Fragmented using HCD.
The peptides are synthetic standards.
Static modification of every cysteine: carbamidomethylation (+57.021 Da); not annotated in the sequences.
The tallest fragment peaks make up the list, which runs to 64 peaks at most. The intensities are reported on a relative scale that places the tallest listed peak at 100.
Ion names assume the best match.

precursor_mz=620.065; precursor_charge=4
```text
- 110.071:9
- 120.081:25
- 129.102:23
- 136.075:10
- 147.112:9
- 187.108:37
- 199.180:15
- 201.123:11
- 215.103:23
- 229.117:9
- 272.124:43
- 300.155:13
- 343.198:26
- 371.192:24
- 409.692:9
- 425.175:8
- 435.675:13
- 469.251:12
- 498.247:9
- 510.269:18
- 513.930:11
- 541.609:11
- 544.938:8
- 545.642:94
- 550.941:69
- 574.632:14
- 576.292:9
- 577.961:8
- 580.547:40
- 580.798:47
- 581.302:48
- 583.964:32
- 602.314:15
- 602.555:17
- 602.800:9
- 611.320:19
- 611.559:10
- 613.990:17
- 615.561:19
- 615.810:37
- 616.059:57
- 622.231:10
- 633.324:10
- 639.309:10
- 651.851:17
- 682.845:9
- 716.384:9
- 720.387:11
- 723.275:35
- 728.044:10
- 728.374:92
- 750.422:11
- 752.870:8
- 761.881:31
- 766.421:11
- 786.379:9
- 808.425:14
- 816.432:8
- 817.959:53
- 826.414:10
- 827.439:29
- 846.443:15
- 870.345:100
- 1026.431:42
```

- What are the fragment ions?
  728.37 y6 | 550.94 b14 3+ | 616.06 prec-NH3 4+ M+1 | 581.30 y5 | 580.80 y19 4+ M+1 | 580.55 y19 4+ | 615.81 prec-NH3 4+ | 583.96 b15 3+ | 761.88 b13 2+ | 827.44 y7 | 120.08 F immonium | 615.56 prec-H2O 4+ | 510.27 y4 | 651.85 y11 2+ | 846.44 y14 2+ | 469.25 y8-H2O 2+ | 766.42 y13 2+ | 826.41 prec 3+ | 728.04 y18 3+ | 639.31 b6 | 110.07 H immonium | 786.38 b7 | 752.87 b13-H2O 2+ | 425.18 b4

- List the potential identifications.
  {"ASHETLFCTKPLHQVFASFTR": "99%"}